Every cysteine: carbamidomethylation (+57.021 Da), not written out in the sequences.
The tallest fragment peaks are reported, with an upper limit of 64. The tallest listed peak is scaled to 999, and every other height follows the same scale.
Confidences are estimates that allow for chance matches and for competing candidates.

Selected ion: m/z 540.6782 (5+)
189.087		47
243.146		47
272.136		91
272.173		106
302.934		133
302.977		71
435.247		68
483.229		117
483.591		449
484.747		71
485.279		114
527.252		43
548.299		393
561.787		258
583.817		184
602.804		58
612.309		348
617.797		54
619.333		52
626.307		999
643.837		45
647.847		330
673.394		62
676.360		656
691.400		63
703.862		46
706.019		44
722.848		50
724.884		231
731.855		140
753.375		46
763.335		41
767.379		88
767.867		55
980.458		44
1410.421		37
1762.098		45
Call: RDGPGLERSPGEPGGAAPEREVPAAAR (secure)
Modifications: none | Molecular formula: C112H183N39O39 | Calculated monoisotopic mass: 2698.3535 Da | Precursor error: +0.4 ppm | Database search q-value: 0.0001 | Taxon: Homo sapiens
Interpreted peaks:
189.087		47 [unassigned]
243.146		47 [y5²⁺]
272.136		91 [b2]
272.173		106 [unassigned]
302.934		133 [unassigned]
302.977		71 [unassigned]
435.247		68 [y8²⁺]
483.229		117 [b5]
483.591		449 [y15³⁺]
484.747		71 [b9²⁺]
485.279		114 [y5]
527.252		43 [unassigned]
548.299		393 [y10²⁺]
561.787		258 [b11²⁺]
583.817		184 [y11²⁺]
602.804		58 [unassigned]
612.309		348 [unassigned]
617.797		54 [b12-NH3²⁺]
619.333		52 [y12²⁺]
626.307		999 [b12²⁺]
643.837		45 [unassigned]
647.847		330 [y13²⁺]
673.394		62 [unassigned]
676.360		656 [y14²⁺]
691.400		63 [unassigned]
703.862		46 [unassigned]
706.019		44 [b21³⁺]
722.848		50 [b15-H2O²⁺]
724.884		231 [y15²⁺]
731.855		140 [b15²⁺]
753.375		46 [unassigned]
763.335		41 [unassigned]
767.379		88 [b16²⁺]
767.867		55 [unassigned]
980.458		44 [unassigned]
1410.421		37 [unassigned]
1762.098		45 [unassigned]

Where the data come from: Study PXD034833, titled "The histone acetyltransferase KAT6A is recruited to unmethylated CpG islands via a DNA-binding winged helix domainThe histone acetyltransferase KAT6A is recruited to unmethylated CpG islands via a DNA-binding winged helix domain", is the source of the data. The material is from Homo sapiens. Sample details: strain: HEK293; material: cells; extract: FLAG immunoprecipitation. Protein digestion was performed with trypsin. Acquired on Q Exactive HF with HCD.